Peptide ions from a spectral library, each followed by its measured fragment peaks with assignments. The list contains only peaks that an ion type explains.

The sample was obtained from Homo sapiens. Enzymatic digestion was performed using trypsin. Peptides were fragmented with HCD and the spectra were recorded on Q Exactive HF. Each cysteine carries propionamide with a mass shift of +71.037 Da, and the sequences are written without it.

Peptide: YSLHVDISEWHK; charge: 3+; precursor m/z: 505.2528
m/z 110.071, Int. 541 "H immonium"
m/z 129.102, Int. 214 "y1-H2O"
m/z 130.086, Int. 108 "y1-NH3"
m/z 136.075, Int. 999 "Y immonium"
m/z 147.112, Int. 192 "y1"
m/z 159.091, Int. 92 "W immonium"
m/z 223.107, Int. 84 "a2"
m/z 266.160, Int. 72 "y2-H2O"
m/z 267.147, Int. 70 "y2-NH3"
m/z 284.170, Int. 140 "y2"
m/z 320.170, Int. 52 "internal SLH-H2O"
m/z 338.180, Int. 137 "internal SLH"
m/z 352.159, Int. 48 "internal HVD"
m/z 470.249, Int. 91 "y3"
m/z 575.785, Int. 107 "y9^2"
m/z 599.290, Int. 51 "y4"
m/z 686.316, Int. 140 "y5"
m/z 715.333, Int. 84 "b6"
m/z 782.377, Int. 69 "y6-NH3"
m/z 914.430, Int. 105 "y7"
m/z 1013.503, Int. 89 "y8"
ID confidence: 99%